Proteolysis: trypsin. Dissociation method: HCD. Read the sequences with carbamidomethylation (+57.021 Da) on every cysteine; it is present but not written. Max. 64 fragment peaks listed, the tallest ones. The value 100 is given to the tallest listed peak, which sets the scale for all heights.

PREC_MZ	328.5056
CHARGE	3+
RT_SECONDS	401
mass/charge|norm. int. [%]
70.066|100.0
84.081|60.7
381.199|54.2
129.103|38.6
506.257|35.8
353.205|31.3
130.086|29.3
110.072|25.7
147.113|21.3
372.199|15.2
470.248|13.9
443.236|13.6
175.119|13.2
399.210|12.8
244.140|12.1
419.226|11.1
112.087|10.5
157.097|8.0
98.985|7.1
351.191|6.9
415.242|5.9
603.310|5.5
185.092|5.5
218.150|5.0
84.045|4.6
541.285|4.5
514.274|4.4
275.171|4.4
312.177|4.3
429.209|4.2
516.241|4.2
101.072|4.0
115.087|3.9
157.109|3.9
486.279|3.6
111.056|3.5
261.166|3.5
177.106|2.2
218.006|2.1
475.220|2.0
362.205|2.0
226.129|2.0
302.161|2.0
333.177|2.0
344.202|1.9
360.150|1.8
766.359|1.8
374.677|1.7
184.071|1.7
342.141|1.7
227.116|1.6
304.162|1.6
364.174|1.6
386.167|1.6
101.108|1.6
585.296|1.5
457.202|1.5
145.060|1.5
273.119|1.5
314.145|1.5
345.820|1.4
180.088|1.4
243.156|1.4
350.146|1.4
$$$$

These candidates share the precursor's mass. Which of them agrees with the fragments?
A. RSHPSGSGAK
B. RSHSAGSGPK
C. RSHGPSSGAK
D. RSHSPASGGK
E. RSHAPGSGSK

A. Matched b and y ions by option: 11 for A, 5 for B, 9 for C, 6 for D and 5 for E.

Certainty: almost certain
Annotated peaks:
- 70.066: imm P
- 84.081: imm K-17
- 101.108: imm K
- 110.072: imm H
- 112.087: imm R-17
- 129.103: y1-18
- 130.086: y1-17
- 145.060: internal-SG
- 147.113: y1
- 157.097: internal-PS-28
- 185.092: internal-PS
- 218.150: y2
- 226.129: b2-18
- 227.116: b2-17
- 244.140: b2
- 273.119: internal-GSGA
- 275.171: y3
- 302.161: y7^2
- 353.205: a3
- 362.205: y4
- 364.174: b3-17
- 374.677: b8-18^2
- 381.199: b3
- 386.167: internal-PSGSG
- 419.226: y5
- 457.202: internal-PSGSGA
- 506.257: y6
- 585.296: y7-18
- 603.310: y7
- 766.359: b8